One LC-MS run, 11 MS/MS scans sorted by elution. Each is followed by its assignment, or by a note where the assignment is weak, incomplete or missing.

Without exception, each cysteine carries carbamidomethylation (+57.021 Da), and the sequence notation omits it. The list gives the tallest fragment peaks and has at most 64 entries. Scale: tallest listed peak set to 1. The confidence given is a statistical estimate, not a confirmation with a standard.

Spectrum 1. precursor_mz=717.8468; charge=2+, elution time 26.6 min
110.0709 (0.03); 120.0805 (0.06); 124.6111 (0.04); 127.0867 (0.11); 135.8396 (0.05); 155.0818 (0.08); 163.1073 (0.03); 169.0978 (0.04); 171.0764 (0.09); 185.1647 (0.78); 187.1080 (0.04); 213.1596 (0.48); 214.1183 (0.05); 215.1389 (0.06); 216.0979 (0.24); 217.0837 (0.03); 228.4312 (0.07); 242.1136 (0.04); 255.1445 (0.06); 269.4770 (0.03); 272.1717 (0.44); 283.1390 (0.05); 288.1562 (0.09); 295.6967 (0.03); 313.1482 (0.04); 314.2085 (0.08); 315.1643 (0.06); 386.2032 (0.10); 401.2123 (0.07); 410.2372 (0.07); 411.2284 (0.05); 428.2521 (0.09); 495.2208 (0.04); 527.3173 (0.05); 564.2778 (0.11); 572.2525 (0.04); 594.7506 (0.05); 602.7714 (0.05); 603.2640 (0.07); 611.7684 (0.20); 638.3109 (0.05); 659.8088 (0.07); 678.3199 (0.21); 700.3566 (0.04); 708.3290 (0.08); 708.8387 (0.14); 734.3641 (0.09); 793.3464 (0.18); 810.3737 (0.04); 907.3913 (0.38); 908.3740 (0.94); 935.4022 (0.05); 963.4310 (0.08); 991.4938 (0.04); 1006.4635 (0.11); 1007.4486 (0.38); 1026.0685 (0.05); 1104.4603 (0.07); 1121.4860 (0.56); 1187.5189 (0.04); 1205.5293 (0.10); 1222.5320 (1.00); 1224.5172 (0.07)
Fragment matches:
a2 185.16
b2 213.16
internal NV 214.12
internal IT 215.14
internal TN 216.10
y2-NH3 255.14
y2 272.17
b3 314.21
internal TNV 315.16
y3 401.21
b4-H2O 410.24
b4 428.25
y8-H2O++ 495.22
b5 527.32
y4 564.28
y10++ 611.77
y5 678.32
precursor-H2O++ 708.84
y6 793.35
y7 908.37
y8 1007.45
y9-NH3 1104.46
y9 1121.49
y10 1222.53
Possible sequences:
* VITNVN[Deamidated]DNYEPR (99%)

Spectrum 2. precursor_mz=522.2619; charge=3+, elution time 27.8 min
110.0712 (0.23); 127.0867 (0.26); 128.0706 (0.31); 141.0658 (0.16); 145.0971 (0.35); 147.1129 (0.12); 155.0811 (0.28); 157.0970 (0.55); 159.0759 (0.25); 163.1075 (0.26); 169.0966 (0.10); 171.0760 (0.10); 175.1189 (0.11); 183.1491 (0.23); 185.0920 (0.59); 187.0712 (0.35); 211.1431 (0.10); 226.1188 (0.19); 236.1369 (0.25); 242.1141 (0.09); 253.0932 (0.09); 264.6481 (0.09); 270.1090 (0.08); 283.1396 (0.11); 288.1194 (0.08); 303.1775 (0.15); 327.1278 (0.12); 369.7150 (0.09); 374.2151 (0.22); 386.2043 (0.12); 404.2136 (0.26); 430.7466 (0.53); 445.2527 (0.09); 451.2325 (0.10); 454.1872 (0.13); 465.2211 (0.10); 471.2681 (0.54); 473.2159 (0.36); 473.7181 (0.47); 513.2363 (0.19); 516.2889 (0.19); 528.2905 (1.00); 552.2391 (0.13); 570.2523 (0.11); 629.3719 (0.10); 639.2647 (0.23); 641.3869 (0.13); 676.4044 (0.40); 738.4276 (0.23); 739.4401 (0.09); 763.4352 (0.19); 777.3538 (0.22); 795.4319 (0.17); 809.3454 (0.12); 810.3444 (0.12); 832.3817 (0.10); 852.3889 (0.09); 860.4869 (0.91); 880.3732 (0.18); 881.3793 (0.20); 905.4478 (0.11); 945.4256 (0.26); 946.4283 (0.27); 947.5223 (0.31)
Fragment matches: nothing assigned
Possible sequences: none found

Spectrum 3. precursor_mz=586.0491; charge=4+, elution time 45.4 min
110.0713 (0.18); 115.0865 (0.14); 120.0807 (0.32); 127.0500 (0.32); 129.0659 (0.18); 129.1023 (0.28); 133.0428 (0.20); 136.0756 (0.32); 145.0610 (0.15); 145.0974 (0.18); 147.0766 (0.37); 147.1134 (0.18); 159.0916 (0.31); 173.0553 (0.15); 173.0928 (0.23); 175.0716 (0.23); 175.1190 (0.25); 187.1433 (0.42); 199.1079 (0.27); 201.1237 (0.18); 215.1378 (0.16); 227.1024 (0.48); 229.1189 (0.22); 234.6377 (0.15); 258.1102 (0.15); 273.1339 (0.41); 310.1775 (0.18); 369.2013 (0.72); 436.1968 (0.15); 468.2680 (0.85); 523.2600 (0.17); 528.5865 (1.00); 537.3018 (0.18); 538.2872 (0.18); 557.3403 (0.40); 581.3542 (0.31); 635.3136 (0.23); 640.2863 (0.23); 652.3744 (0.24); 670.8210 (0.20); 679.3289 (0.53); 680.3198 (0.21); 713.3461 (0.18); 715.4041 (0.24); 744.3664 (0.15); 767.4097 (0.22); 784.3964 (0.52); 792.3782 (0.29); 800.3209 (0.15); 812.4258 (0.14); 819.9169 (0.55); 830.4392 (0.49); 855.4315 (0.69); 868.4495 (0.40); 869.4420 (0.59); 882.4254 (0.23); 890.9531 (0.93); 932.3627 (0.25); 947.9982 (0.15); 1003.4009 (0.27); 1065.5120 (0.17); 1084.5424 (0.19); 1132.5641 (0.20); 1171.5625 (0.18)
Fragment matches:
H immonium 110.07
y1-H2O 129.10
Y immonium 136.08
a2 147.08
y1 147.11
b2 175.07
b3-H2O 258.11
y2 310.18
y14+++ 523.26
y5 537.30
y11++ 635.31
y14++ 784.40
y15++ 819.92
y16++ 855.43
y8 882.43
y17++ 890.95
y10 1132.56
Possible sequences:
* SSTATIAAAGQIHHITEN[Deamidated]GGLYK (90%)

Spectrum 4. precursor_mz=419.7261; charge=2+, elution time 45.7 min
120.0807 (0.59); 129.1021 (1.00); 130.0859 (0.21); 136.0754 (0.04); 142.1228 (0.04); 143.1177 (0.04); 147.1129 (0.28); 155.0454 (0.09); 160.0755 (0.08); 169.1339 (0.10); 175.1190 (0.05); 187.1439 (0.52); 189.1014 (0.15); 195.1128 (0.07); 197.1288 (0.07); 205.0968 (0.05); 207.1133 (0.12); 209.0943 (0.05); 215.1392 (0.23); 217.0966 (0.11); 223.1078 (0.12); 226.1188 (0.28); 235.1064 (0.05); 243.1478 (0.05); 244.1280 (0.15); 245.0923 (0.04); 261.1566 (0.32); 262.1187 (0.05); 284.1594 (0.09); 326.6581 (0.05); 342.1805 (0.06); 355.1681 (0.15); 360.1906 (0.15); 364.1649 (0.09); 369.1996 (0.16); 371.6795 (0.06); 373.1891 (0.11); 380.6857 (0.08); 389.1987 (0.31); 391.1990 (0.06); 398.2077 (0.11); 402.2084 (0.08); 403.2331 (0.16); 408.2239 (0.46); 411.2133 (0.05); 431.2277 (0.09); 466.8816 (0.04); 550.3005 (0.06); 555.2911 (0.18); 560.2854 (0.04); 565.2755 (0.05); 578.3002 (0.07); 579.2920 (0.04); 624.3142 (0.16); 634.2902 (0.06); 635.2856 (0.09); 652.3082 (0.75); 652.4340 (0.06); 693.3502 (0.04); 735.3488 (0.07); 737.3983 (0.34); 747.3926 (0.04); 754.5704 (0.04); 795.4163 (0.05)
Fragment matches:
F immonium 120.08
y1-H2O 129.10
y1-NH3 130.09
y1 147.11
a2 187.14
internal S[Dehydrated]F-CO 189.10
b2-H2O 197.13
b2 215.14
internal S[Dehydrated]F 217.10
y2-NH3 244.13
y2 261.16
internal FN 262.12
b3 284.16
y6-H2O++ 360.19
internal S[Dehydrated]FF 364.16
y6++ 369.20
y3-NH3 391.20
a4 403.23
y3 408.22
precursor-NH3++ 411.21
b4 431.23
a5 550.30
y4 555.29
b5-H2O 560.29
b5 578.30
y5 624.31
y6 737.40
Possible sequences:
* TLS[Dehydrated]FFNK (90%)

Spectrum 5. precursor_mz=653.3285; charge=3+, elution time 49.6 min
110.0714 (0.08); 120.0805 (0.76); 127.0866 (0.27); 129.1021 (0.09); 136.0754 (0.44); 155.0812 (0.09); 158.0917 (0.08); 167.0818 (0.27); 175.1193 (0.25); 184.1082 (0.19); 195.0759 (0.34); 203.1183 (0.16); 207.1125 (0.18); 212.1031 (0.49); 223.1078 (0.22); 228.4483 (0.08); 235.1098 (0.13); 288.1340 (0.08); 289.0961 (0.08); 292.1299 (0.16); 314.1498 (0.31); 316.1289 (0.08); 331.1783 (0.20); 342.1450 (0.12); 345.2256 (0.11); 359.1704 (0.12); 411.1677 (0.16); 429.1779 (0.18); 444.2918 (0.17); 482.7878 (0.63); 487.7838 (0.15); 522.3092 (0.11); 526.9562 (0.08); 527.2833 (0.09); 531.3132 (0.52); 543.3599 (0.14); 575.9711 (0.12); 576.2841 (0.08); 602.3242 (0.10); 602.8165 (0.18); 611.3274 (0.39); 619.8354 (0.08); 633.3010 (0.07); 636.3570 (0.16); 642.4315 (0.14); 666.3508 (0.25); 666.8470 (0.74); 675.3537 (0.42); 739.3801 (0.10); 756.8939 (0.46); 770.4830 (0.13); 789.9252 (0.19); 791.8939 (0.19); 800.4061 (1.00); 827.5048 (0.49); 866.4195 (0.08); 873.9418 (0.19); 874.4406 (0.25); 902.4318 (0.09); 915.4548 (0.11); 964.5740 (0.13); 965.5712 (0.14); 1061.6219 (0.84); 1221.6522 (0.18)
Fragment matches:
H immonium 110.07
F immonium 120.08
a1 127.09
Y immonium 136.08
b1 155.08
y1-NH3 158.09
y1 175.12
a2 184.11
b2-NH3 195.08
internal FS-CO 207.11
b2 212.10
internal FS 235.11
internal QC 289.10
internal YQ 292.13
a3 331.18
b3-NH3 342.15
y3 345.23
b3 359.17
b4-NH3 429.18
y4 444.29
y9++ 482.79
y10++ 531.31
y5 543.36
y11-NH3++ 602.82
y11++ 611.33
y6 642.43
y12-NH3++ 666.85
y12++ 675.35
y13++ 756.89
y7 770.48
y14-NH3++ 791.89
y14++ 800.41
y8 827.50
y15++ 873.94
y15++ isotope 874.44
y9 964.57
y9 isotope 965.57
y10 1061.62
y11 1221.65
Possible sequences:
* [Delta:H(2)C(2)]-QGFSYQCPHGQVVVAVR (85%)
* anything else (15%)

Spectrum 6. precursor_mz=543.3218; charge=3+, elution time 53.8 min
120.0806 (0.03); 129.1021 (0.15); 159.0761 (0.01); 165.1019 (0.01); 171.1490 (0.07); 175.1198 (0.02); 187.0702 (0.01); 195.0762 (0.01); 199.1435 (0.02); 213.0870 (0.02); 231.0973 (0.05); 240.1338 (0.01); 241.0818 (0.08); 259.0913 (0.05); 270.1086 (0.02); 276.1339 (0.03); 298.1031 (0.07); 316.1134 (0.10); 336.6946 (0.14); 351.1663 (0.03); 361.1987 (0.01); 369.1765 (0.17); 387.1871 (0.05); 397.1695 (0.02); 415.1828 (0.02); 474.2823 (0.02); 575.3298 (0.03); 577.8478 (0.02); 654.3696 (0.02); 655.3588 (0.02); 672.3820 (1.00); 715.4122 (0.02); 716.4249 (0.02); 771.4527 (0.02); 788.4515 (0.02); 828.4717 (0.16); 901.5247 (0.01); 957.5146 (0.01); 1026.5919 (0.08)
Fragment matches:
F immonium 120.08
y1-H2O 129.10
a2 171.15
b2 199.14
y12++ 577.85
y14++ 715.41
y7 716.42
y11 1026.59
Possible sequences:
* VVFQKPGGVSAALNLK (90%)

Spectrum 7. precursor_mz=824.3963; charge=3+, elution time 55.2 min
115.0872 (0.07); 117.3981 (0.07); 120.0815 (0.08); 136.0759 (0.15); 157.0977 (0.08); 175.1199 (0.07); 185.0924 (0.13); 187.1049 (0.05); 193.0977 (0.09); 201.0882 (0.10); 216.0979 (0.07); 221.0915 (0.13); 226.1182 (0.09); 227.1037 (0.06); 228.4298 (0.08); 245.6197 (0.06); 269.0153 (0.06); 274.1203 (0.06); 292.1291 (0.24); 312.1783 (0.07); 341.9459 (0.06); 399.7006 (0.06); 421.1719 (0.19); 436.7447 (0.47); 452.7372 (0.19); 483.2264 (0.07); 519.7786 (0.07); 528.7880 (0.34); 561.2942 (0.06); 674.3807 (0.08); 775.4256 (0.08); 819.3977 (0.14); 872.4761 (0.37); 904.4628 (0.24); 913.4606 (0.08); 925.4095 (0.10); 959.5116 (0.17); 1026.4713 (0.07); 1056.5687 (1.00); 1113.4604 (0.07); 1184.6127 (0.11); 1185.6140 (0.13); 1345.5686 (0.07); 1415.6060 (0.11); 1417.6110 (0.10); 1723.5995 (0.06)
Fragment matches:
Y immonium 136.08
internal PS-CO 157.10
y1 175.12
internal PS 185.09
a2 193.10
internal AE 201.09
internal GAS 216.10
b2 221.09
internal PQ 226.12
internal EP 227.10
b3-H2O 274.12
b3 292.13
b4 421.17
y8++ 436.74
y10-H2O++ 519.78
y10++ 528.79
y5 561.29
y6 674.38
y7 775.43
y8 872.48
y9 959.51
y10 1056.57
y12 1184.61
y12 isotope 1185.61
b15 1415.61
Possible sequences:
* GYAEPEPQEGASAGAPSPTLDLASR (90%)

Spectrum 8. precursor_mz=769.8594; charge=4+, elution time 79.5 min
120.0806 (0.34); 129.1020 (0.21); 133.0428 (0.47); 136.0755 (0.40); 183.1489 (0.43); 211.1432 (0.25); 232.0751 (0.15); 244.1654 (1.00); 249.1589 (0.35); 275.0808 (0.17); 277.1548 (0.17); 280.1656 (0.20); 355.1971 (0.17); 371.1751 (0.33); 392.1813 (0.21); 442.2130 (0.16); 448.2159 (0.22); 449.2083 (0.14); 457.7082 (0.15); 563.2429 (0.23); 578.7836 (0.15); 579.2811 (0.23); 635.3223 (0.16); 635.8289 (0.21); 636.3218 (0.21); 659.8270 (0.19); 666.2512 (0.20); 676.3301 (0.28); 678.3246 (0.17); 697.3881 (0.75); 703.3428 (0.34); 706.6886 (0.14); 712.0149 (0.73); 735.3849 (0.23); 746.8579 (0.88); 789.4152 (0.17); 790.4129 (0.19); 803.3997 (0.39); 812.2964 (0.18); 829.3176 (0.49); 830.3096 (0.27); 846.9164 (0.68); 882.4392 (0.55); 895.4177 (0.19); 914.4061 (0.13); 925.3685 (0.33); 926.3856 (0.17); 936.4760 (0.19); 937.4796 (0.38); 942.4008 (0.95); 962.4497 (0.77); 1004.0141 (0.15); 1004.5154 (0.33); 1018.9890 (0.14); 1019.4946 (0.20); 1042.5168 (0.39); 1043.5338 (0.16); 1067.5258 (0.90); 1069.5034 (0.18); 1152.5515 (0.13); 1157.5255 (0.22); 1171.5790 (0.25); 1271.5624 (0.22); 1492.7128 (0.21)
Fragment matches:
F immonium 120.08
y1-H2O 129.10
C(cam) immonium 133.04
Y immonium 136.08
internal IP-CO 183.15
internal IP 211.14
internal CA 232.08
y2 244.17
a2 249.16
internal CN 275.08
b2 277.15
y3-H2O 355.20
internal PLC 371.18
b3 392.18
internal PLCA 442.21
y11++ 659.83
y6 697.39
y12++ 703.34
y19+++ 712.01
y13++ 746.86
y14++ 803.40
b6-NH3 812.30
b6 829.32
y15++ 846.92
y16++ 882.44
y23+++ 895.42
a7 914.41
b7-NH3 925.37
b7 942.40
y17++ 962.45
y18++ 1018.99
y18++ isotope 1019.49
y19++ 1067.53
y10 1171.58
y13 1492.71
Possible sequences:
* LYDYCNIPLCASLSSFECGKPQVEPK with an M+1 precursor (98%)

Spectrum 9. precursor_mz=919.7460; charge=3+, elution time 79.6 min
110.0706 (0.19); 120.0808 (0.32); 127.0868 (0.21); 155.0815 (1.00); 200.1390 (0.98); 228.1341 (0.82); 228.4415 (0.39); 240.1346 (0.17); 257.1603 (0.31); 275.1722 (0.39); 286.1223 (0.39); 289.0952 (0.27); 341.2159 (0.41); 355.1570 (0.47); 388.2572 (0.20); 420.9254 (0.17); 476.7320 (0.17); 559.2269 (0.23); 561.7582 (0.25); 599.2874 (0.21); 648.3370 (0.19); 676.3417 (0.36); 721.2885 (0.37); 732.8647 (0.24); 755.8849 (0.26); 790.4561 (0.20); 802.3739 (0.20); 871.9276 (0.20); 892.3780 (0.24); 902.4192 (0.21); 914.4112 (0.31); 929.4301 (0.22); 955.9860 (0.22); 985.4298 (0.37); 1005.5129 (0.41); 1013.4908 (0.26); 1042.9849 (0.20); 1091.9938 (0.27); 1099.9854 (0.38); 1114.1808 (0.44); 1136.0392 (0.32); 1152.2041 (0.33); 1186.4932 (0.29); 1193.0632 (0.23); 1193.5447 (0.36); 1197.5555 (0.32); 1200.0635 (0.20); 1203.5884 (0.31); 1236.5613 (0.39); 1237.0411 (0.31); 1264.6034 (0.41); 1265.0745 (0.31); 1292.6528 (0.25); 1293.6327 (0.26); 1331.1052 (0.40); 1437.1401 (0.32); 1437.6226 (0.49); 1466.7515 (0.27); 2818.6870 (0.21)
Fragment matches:
H immonium 110.07
a2 127.09
b2 155.08
y2-H2O 257.16
y2 275.17
b3 286.12
y3 388.26
b5 559.23
y5 676.34
b12++ 721.29
y16++ 1042.98
y17++ 1099.99
y18++ 1193.06
y9 1203.59
y19++ 1236.56
Possible sequences:
* PGMSWNDINCEHLNNWICQIQK (90%)

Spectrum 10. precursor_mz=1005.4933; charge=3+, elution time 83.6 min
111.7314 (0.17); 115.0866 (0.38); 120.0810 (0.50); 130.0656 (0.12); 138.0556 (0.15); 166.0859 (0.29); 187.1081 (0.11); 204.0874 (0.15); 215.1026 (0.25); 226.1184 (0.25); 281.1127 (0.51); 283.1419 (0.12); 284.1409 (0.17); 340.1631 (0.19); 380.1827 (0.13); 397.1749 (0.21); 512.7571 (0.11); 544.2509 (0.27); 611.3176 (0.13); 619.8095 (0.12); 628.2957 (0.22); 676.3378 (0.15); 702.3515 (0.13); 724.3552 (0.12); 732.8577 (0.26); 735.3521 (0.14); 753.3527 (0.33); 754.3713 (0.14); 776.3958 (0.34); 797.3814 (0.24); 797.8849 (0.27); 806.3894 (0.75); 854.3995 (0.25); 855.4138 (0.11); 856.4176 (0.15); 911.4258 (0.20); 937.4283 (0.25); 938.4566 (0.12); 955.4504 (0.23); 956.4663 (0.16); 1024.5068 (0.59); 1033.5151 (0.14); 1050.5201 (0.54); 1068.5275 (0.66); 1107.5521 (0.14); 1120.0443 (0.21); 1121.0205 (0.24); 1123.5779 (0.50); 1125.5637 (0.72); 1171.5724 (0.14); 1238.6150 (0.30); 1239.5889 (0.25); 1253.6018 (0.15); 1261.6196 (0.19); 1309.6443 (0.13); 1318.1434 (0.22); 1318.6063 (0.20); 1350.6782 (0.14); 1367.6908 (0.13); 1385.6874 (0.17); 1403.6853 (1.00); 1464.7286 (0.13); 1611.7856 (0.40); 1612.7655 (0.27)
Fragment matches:
F immonium 120.08
y1 166.09
internal SV 187.11
internal VD 215.10
internal PQ 226.12
y2 281.11
internal GPQ 283.14
internal PW 284.14
internal PQN 340.16
y3 380.18
internal PWLVD 611.32
internal PASDKE 628.30
y12++ 702.35
b14-NH3++ 724.36
b14++ 732.86
b7-H2O 735.35
b7 753.35
y6 776.40
b15-H2O++ 797.38
b15-NH3++ 797.88
b15++ 806.39
b8 854.40
b9-H2O 937.43
b9 955.45
y8 1033.52
b10-H2O 1050.52
b10 1068.53
b11-H2O 1107.55
b21++ 1120.04
b11 1125.56
b23++ 1261.62
b24-NH3++ 1309.64
b24++ 1318.14
b13 1350.68
b25++ 1367.69
y12-H2O 1385.69
y12 1403.69
b14 1464.73
b15 1611.79
Possible sequences:
* ESVNSHVTTLGPQNFPASDKEPWLVDF (99%)

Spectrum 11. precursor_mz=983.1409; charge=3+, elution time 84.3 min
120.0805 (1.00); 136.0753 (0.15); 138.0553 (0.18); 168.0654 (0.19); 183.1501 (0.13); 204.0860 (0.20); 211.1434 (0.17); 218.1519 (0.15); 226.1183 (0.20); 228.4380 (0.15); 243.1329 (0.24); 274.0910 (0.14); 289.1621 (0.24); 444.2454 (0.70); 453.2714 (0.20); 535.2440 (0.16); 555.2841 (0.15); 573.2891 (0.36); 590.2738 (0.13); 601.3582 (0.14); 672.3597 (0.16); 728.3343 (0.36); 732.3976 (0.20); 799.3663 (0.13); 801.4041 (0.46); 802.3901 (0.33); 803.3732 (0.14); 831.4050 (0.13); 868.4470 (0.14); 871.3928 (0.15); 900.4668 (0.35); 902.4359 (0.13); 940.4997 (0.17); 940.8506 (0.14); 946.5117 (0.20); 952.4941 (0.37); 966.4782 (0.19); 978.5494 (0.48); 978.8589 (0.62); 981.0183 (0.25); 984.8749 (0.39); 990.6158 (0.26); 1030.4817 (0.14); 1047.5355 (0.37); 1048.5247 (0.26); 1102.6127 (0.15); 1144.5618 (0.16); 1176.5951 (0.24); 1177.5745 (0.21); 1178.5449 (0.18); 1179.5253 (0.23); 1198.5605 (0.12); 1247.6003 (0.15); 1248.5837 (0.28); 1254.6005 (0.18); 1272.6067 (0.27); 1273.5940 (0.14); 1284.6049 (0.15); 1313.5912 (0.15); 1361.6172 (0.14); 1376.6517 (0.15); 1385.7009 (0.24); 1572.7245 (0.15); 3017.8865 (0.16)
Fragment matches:
F immonium 120.08
y2 218.15
b2 243.13
y4 444.25
b4 453.27
y5-H2O 555.28
y5 573.29
y6 672.36
y7 801.40
y8 900.47
y17++ 902.44
y9 1047.54
b11 1144.56
y10 1176.60
y11 1247.60
b13-H2O 1254.60
b13 1272.61
y12 1376.65
b14 1385.70
Possible sequences:
* LEPLPSSGTDFGALGEEAEFVEVEPEAK (99%)

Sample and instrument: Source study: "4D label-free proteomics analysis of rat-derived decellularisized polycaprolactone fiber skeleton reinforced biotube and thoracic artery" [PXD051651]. Source species: Rattus norvegicus. Cleavage enzyme: trypsin. Instrument: Orbitrap Fusion; fragmentation: HCD.